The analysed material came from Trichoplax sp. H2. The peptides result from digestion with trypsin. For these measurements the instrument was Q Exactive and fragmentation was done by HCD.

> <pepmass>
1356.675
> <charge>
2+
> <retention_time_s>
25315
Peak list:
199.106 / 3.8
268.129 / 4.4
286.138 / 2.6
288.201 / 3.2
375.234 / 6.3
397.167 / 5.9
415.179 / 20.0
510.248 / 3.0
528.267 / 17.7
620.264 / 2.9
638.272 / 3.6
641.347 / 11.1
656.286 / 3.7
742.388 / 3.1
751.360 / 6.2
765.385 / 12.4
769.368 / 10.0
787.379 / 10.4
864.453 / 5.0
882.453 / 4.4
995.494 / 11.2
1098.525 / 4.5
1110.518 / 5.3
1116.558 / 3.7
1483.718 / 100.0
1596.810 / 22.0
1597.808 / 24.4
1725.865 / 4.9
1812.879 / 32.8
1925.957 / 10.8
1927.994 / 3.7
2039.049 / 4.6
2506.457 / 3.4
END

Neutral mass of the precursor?
2711.335 Da, the result of (m/z minus 1.00728) times 2.

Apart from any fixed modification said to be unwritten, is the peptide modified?
No, there is none to report.

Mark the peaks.
y2 (288.201) | y3 (375.234) | y6 (765.385) | y7 (864.453) | y8 (995.494) | y9 (1110.518) | y12 (1483.718) | y13 (1596.810) | y15 (1812.879) | y16 (1925.957) | y17 (2039.049) | b8 (787.379) | b7-H2O (656.286) | b8-H2O (769.368) | b9-H2O (882.453) | b11-H2O (1098.525) | int(TP) (199.106) | int(PTS-H2O) (268.129) | int(PTS) (286.138) | int(PTSE) (415.179) | int(PTSEI) (528.267) | int(PTSEII) (641.347) | y13+i (1597.808)

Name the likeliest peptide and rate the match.
  GTTPTSEIISELPYLDMVFNESLR (99%)

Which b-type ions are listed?
b8.

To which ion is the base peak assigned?
The annotation at m/z 1483.718 is y12, which stands for the last 12 residues (PYLDMVFNESLR), charge 1+.

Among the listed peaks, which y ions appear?
y2, y3, y6, y7, y8, y9, y12, y13, y15, y16 and y17.